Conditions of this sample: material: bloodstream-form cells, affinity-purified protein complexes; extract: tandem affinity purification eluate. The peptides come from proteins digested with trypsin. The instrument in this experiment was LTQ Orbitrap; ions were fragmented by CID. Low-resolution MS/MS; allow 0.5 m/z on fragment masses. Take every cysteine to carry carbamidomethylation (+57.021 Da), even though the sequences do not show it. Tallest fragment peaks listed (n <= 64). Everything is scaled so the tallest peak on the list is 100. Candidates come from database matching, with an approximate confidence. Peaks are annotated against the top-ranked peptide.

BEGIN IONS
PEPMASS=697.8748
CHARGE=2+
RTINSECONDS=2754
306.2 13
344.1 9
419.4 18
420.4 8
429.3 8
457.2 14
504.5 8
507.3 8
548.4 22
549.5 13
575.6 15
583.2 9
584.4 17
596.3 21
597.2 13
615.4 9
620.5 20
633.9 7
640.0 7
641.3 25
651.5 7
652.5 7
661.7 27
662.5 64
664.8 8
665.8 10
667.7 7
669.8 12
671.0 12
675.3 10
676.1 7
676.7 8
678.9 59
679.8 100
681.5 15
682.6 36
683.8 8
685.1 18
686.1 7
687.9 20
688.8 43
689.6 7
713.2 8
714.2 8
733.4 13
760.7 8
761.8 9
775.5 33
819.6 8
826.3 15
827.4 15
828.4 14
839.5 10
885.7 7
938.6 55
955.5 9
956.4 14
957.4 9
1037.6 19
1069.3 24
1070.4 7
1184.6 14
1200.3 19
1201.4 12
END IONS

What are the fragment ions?
y5 = 504.5, y7 = 662.5, y8 = 775.5, y9 = 938.6, y10 = 1037.6, y11 = 1184.6, b5 = 620.5, b6 = 733.4, a4 = 429.3, p-H2O++ = 688.8

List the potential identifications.
IPFVYISANSGAR
Reliability: 99%

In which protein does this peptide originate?
Acetyl-CoA carboxylase, putative (Tb08.10K10.720, Q57YR7), residues 1559 to 1571.

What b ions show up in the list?
b5 and b6.

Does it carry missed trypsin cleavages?
Missed cleavages: none.

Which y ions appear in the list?
y5, y7, y8, y9, y10 and y11.